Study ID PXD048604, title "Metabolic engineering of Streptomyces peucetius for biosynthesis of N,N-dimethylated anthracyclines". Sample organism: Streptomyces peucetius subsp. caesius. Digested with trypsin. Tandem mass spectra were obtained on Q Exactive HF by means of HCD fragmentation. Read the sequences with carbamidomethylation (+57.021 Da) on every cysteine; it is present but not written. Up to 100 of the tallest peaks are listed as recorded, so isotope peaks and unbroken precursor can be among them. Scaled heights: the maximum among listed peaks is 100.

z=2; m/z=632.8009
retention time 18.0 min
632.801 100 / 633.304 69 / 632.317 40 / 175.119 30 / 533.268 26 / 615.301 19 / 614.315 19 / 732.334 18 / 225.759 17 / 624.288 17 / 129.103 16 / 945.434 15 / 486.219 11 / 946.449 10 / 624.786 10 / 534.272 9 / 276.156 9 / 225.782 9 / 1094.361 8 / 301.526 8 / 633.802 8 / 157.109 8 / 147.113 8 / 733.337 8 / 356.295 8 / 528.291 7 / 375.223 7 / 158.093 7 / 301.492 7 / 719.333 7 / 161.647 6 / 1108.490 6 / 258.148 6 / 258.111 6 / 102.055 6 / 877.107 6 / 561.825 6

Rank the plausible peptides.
{"RYPEADGTAER": 0.99}

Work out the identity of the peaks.
* 175.119 = y1
* 533.268 = y5
* 719.333 = y7
* 945.434 = y9
* 1108.490 = y10
* 732.334 = b6
* 157.109 = y1-H2O
* 158.093 = y1-NH3
* 624.288 = precursor-NH3²⁺
* 632.801 = precursor²⁺
* 102.055 = imm. E
* 534.272 = y5 M+1
* 624.786 = precursor-NH3²⁺ M+1
* 633.304 = precursor²⁺ M+1
* 633.802 = precursor²⁺ M+2
* 733.337 = b6 M+1

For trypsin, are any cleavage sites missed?
Total missed: 1 (after R1).

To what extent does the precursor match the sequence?
The theoretical m/z is 632.7995, which gives an error of +2.3 ppm.

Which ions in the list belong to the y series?
y1, y5, y7, y9 and y10.